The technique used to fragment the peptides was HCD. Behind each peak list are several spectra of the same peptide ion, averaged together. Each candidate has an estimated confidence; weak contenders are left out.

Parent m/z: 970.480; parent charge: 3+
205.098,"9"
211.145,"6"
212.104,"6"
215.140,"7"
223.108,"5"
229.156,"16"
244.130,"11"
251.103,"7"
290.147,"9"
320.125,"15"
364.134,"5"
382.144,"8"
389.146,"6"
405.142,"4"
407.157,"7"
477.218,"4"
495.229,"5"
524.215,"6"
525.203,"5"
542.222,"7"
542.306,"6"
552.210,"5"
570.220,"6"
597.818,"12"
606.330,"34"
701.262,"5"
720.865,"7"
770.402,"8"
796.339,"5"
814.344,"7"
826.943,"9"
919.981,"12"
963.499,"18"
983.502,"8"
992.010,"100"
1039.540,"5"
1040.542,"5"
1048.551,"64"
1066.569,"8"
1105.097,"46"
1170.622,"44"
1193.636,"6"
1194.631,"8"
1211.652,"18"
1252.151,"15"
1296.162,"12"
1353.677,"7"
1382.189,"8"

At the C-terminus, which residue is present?
Residue: arginine (R).

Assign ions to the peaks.
290.147 y2 +DR | 542.306 y10++ | 1211.652 y11 +Q | 606.330 y11++ | 720.865 y13++ +ND | 770.402 y14++ +V | 826.943 y15++ +L | 919.981 y16++ +W | 963.499 y17++ +S | 992.010 y18++ +G | 1048.551 y19++ +I | 1105.097 y20++ +L | 1170.622 y21++ +M | 1252.151 y22++ +Y | 205.098 b2 +FG | 320.125 b3 +D | 407.157 b4 +S | 570.220 b5 +Y | 701.262 b6 +M | 814.344 b7 +L | 1066.569 y10-NH3 | 1193.636 y11-H2O | 1194.631 y11-NH3 | 597.818 y11-NH3++ | 983.502 y18-NH3++ | 1039.540 y19-H2O++ | 389.146 b4-H2O | 552.210 b5-H2O | 796.339 b7-H2O | 542.222 a5 | 223.108 internal-SY-CO | 251.103 internal-SY | 364.134 internal-SYM-H2O | 382.144 internal-SYM | 495.229 internal-SYML

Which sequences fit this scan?
FGDSYMLIGSWLVNDQPAGIGIREDR 99%

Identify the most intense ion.
At m/z 992.010: y18++, corresponding to the last 18 residues (GSWLVNDQPAGIGIREDR), charge 2+.